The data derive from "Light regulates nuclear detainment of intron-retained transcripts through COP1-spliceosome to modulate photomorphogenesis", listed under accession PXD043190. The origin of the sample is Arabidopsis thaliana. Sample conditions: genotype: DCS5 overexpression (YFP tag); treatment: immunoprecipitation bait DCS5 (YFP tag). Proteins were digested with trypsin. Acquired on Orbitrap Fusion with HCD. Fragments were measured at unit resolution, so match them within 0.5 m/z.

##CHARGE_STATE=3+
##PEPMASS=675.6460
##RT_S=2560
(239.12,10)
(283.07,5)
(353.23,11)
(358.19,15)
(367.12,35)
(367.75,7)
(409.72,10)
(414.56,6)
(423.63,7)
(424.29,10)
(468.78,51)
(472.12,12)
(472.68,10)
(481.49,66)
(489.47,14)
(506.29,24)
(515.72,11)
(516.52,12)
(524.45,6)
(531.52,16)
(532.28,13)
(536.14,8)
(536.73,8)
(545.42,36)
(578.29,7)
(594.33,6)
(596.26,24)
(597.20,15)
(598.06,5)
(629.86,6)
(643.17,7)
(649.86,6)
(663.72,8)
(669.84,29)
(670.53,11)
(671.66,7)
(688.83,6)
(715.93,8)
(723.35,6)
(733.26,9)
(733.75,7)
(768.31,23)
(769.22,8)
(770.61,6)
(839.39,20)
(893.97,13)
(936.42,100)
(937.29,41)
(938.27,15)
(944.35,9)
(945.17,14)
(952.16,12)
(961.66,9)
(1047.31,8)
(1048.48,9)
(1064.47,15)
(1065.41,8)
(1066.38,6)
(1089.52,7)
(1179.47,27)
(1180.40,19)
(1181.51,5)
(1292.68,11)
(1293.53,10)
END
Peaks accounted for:
  936.42 y8
  481.49 b8^2
  468.78 y8^2
  937.29 y8+i
  545.42 b9^2
  367.12 b6^2
  669.84 prec-H2O^3
  1179.47 y10
  506.29 y4
  596.26 b5
  768.31 y6
  839.39 y7
  1180.40 y10+i
  1064.47 y9
  893.97 y15^2
  472.12 b8-H2O^2
  1292.68 y11
  353.23 b3
  239.12 b2
  1293.53 y11+i
  733.26 b6
  944.35 y16^2 or b8-NH3
  769.22 y6+i
  1065.41 y9+i
  1089.52 b9
  423.63 b7^2
  578.29 b5-H2O
Candidate: HTNDQHLDQPAFDTVMR (confidence 99%)
Calculated monoisotopic mass: 2023.9170 Da; Mass error: -0.4 ppm; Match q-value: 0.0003; Observed mass: 2023.916 Da; Specificity: one end was not made by the enzyme; Stretches of unproven order: H1-T2, D4-Q5, F12-D13, T14-R17